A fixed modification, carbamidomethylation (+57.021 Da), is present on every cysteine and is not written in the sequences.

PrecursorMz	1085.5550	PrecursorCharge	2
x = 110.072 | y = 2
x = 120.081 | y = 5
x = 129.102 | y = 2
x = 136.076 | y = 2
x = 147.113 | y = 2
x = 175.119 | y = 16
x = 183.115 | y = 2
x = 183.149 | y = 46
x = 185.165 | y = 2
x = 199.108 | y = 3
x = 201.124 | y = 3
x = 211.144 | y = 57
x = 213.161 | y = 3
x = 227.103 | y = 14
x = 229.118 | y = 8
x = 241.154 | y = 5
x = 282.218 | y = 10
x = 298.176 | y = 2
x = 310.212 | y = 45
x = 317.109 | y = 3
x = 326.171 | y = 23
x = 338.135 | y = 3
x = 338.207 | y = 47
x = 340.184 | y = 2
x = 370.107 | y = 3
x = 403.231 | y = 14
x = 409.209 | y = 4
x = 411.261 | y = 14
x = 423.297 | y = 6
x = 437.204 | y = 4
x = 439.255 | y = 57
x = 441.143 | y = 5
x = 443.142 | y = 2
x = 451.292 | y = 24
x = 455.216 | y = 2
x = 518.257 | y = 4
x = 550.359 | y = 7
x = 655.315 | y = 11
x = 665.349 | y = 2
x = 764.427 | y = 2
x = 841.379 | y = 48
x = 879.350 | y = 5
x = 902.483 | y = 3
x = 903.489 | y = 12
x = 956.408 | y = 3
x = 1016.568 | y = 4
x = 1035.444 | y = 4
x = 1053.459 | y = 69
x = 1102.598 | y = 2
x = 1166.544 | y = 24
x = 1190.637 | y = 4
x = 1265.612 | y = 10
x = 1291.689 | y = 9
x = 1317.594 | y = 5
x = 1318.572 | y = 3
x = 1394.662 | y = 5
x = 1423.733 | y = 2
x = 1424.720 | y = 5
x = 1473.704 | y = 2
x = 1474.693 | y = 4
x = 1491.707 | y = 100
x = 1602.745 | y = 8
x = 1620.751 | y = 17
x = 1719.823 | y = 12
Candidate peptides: {"[Formyl]-IVPIVEPEVLPDGEHDLDR": "probable"}
Modified residues: formylation on the N-terminus
Theoretical neutral mass: 2169.0954 Da
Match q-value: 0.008
Measured neutral mass: 2169.095 Da
Order not fixed by the main ion series: I1-V2, G13-E14, L17-D18
Fragment assignments: 175.119 = y1; 403.231 = y3; 518.257 = y4; 655.315 = y5; 841.379 = y7; 956.408 = y8; 1053.459 = y9; 1166.544 = y10; 1265.612 = y11; 1394.662 = y12; 1491.707 = y13; 1620.751 = y14; 1719.823 = y15; 241.154 = b2; 338.207 = b3; 451.292 = b4; 550.359 = b5; 1035.444 = y9-H2O; 1473.704 = y13-H2O; 1474.693 = y13-NH3; 1602.745 = y14-H2O; 213.161 = a2; 310.212 = a3; 423.297 = a4; 183.149 = internal PI-CO; 199.108 = internal EP-CO; 201.124 = internal VE-CO; 211.144 = internal PI; 227.103 = internal EP; 229.118 = internal VE; 326.171 = internal VEP; 439.255 = internal PIVE; 455.216 = internal VEPE; 665.349 = internal PIVEPE; 110.072 = Imm-H

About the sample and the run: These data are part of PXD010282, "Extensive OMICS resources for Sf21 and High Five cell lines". Organisms in this study: Spodoptera frugiperda and Trichoplusia ni. The enzyme used for digestion was trypsin. The peak lists were processed by MaxQuant, which moves fragments of known charge to their 1+ m/z.